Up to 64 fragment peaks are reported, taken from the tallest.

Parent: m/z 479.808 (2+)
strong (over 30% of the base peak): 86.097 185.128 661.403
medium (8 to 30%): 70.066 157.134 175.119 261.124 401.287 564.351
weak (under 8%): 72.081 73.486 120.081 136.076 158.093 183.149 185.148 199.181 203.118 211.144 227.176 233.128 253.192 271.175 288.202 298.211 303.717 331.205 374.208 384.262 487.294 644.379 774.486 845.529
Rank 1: LALPYILR, secure
Chemical formula: C47H79N11O10
Share of listed intensity explained: 95%
Cleavages seen: 7 of 7
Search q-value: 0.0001
Order not shown by the fragments: none
Peak labels: imm. P = 70.066, imm. L/I = 86.097, imm. Y = 136.076, a2 = 157.134, y1-NH3 = 158.093, y1 = 175.119, internal-LP-CO = 183.149, b2 = 185.128, internal-IL-CO = 199.181, internal-LP = 211.144, internal-IL = 227.176, internal-PY-CO = 233.128, internal-PY = 261.124, y2-NH3 = 271.175, y2 = 288.202, b3 = 298.211, y5++ = 331.205, internal-LPY = 374.208, y3-NH3 = 384.262, y3 = 401.287, internal-LPYI = 487.294, y4 = 564.351, y5-NH3 = 644.379, y5 = 661.403, y6 = 774.486, y7 = 845.529

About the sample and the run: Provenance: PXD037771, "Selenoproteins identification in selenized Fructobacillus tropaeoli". Source organism: Fructobacillus tropaeoli. Enzyme used for proteolysis: trypsin. Mass spectrometer Q Exactive HF, fragmentation HCD.